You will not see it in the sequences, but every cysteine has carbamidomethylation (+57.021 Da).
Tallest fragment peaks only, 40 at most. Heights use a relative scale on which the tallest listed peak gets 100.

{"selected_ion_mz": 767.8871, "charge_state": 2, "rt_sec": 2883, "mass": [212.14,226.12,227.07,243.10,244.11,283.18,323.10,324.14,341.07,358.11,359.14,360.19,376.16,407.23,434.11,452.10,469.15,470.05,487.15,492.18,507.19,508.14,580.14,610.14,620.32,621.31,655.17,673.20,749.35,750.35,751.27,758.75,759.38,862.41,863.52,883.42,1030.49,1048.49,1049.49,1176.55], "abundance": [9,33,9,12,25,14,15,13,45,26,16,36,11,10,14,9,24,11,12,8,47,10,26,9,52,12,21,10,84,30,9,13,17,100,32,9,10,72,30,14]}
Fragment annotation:
y3: 360.19
y4: 507.19
y5: 620.32
y6: 749.35
y7: 862.41
y8: 1048.49
y9: 1176.55
b2: 244.11
b4: 487.15
b5: 673.20
y8-H2O: 1030.49
b2-H2O: 226.12
b3-H2O: 341.07
b4-H2O: 469.15
b5-H2O: 655.17
precursor-H2O++: 758.75
y4 13C: 508.14
y5 13C: 621.31
y6 13C: 750.35
y7 13C: 863.52
y8 13C: 1049.49
Call: ENDQWLEIFGKR (99%)
Calculated mass: 1533.7576 Da; Precursor error: +1.3 ppm; Share of listed intensity explained: 74%; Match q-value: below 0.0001; Neutral mass: 1533.760 Da; Residues the ladder does not order: E1-N2, G10-R12

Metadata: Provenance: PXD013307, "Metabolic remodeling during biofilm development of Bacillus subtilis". The sample was prepared from Bacillus subtilis subsp. subtilis NCIB 3610 = ATCC 6051 = DSM 10. Sample details: strain: NCIB 3610; material: pellicle biofilm cells; time: 32 h. Enzyme used for proteolysis: trypsin. How were the ions fragmented? By HCD. Fragment m/z values are accurate only to about 0.5.